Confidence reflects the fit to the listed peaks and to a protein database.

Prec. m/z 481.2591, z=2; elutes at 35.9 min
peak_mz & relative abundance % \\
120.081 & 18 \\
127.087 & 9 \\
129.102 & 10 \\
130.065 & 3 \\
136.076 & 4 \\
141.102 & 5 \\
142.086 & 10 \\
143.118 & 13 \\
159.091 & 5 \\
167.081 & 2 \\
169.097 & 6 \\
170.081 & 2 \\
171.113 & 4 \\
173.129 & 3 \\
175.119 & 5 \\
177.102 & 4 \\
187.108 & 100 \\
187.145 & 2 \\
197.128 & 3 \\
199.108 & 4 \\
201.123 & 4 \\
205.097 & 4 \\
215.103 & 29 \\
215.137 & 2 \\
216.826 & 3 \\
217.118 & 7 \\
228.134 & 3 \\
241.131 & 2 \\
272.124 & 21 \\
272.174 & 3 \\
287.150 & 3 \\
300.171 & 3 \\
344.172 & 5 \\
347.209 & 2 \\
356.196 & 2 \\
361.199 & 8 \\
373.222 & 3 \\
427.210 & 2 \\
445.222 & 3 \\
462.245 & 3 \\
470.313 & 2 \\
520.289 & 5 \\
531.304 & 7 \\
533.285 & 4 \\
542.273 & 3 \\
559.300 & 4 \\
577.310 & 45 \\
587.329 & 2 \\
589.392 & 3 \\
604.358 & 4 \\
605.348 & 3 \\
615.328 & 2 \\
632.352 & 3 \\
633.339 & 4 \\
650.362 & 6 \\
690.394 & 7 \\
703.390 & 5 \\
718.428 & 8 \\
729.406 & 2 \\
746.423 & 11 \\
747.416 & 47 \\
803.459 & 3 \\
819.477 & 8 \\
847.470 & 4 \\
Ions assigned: 217.12 is y2 | 373.22 is y3 | 520.29 is y4 | 577.31 is y5 | 690.39 is y6 | 747.42 is y7 | 215.10 is b2 | 272.12 is b3 | 199.11 is y2-18 | 356.20 is y3-17 | 559.30 is y5-18 | 729.41 is y7-18 | 187.11 is a2 | 143.12 is int. GL-28 | 171.11 is int. GL | 177.10 is int. GF-28 | 205.10 is int. GF | 228.13 is int. GLG | 361.20 is int. GFR | 462.25 is int. GFRT | 120.08 is Imm-F
Match: DVGLGFRTP
Chance of being right: 99%
Mods: none | Chemical formula: C43H68N12O13 | Calculated monoisotopic mass: 960.5029 Da | Mass error: +0.8 ppm | Bonds covered: 6 of 8 | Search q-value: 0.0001 | Order not fixed by the main ion series: D1-V2, T8-P9

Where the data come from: Digestion was done with trypsin. Measurements were performed with Q Exactive as the instrument.